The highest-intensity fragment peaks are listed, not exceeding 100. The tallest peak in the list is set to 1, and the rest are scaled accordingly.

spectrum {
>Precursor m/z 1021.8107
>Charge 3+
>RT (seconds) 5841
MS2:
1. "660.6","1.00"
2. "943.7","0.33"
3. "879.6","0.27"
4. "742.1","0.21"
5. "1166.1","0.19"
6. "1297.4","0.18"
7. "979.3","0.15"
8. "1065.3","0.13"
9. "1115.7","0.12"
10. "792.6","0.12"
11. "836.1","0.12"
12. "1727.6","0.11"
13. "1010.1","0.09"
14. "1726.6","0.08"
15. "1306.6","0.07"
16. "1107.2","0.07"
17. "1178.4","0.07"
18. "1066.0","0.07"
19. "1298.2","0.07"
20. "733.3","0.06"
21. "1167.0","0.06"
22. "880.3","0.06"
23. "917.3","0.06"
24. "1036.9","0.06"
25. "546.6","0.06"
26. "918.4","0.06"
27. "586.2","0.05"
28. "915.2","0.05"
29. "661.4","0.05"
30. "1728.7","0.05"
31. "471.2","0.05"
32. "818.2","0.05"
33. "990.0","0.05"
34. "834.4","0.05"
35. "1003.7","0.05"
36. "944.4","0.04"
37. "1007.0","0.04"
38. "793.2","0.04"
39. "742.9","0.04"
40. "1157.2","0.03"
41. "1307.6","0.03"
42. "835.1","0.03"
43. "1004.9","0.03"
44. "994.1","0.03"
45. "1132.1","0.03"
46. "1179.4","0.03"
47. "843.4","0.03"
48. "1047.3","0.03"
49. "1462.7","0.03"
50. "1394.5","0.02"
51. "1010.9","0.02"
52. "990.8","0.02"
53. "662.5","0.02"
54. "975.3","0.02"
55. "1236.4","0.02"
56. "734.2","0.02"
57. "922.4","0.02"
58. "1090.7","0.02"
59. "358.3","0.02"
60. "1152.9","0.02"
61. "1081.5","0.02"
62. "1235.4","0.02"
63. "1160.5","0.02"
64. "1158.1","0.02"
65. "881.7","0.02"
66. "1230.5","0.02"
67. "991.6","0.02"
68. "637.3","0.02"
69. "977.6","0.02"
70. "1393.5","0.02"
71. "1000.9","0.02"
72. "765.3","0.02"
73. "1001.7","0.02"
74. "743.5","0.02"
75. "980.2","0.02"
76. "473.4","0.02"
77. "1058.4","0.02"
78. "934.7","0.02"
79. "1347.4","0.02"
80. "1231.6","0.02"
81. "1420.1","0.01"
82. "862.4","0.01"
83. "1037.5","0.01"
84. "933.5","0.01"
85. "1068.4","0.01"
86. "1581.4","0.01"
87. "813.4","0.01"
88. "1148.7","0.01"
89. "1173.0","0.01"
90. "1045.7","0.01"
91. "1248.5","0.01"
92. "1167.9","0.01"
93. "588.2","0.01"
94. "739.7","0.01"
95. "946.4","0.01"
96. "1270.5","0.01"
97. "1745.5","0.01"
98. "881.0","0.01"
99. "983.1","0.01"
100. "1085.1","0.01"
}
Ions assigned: 471.2 (b4), 586.2 (b5), 660.6 (y9^2+), 733.3 (b6), 734.2 (b6 isotope), 742.1 (y10^2+), 792.6 (y11^2+), 834.4 (b7), 836.1 (y12^2+), 879.6 (y13^2+), 915.2 (y14^2+), 917.3 (b8-H2O), 943.7 (y15^2+), 979.3 (y16^2+), 1065.3 (y18^2+), 1115.7 (y19^2+), 1160.5 (b11-H2O), 1166.1 (y20^2+), 1178.4 (b11), 1179.4 (b11 isotope), 1235.4 (b12), 1297.4 (y22^2+), 1306.6 (b13), 1307.6 (b13 isotope), 1462.7 (b15-H2O), 1726.6 (b17-H2O)
Call: [+42.0106]-ADEIDFTTGDAGASSTYPMQC[+57.0215]SALRK[+229.1629]
Estimated probability: 0.99
Other contenders: none
Mods: acetylation on the N-terminus, carbamidomethylation on C21 and a TMT 6/10/11-plex tag on K26
Molecular formula: C126[13C]4H204N33[15N]O47S2
Theoretical neutral mass: 3062.4164 Da
Backbone bonds with an ion: 13 of 25
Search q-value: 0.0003
Protein: Eukaryotic translation initiation factor 5A-2 (EIF5A2, Q9GZV4)
Position in protein: 2-27
Taxon: Homo sapiens

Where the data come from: Organism: Homo sapiens. The proteins were cleaved with trypsin. The mass spectrometer used was Orbitrap Fusion Lumos, with CID as the fragmentation method. Fragment m/z values are accurate only to about 0.5.